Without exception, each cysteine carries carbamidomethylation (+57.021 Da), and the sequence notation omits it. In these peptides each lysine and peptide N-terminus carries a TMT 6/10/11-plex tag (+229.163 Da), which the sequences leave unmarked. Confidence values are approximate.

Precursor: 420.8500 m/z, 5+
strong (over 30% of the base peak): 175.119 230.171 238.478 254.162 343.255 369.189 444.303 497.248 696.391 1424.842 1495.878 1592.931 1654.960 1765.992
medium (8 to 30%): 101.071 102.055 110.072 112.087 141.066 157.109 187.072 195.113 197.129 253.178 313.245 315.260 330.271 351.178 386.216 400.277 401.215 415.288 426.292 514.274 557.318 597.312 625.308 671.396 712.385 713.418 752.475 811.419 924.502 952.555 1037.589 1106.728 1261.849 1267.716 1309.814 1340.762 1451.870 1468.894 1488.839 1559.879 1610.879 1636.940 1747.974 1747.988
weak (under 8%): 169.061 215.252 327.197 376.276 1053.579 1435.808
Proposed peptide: LTPADKAEHM(+15.99)KR
Posterior probability: 0.90
Molecular formula: C83[13C]12H161N22[15N]3O25S; Share of listed intensity explained: 38%; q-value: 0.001; Protein: Lipid droplet-regulating VLDL assembly factor AUP1 (AUP1, Q9Y679); Neutral mass: 2099.214 Da; Stretches of unproven order: D5-K11
Peak assignments:
102.055 imm(E)
110.072 imm(H)
112.087 imm(R-NH3)
157.109 y1-H2O
175.119 y1
230.171 cleaved tag
315.260 a1
343.255 b1
426.292 b2-H2O
444.303 b2
752.475 y4-CH4SO
952.555 y6-CH4SO
1309.814 y7-CH4SO
1424.842 y8-CH4SO
1488.839 y8
1495.878 y9-CH4SO
1559.879 y9
1592.931 y10-CH4SO

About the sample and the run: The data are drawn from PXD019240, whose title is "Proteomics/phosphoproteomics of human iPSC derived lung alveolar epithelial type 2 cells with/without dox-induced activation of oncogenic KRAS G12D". Source organism: Homo sapiens. Sample details: strain: iPSC line with NKX2-1 GFP and SFTPC tdTomato reporters; material: iPSC-derived alveolar epithelial type 2 cells; genotype: doxycycline-inducible KRAS G12D in AAVS1; extract: whole proteome; tmt mix: doxycycline vs vehicle. The peptides come from proteins digested with trypsin. The instrument in this experiment was Q Exactive HF-X. The software merged each recognised isotope cluster into one peak at charge 1.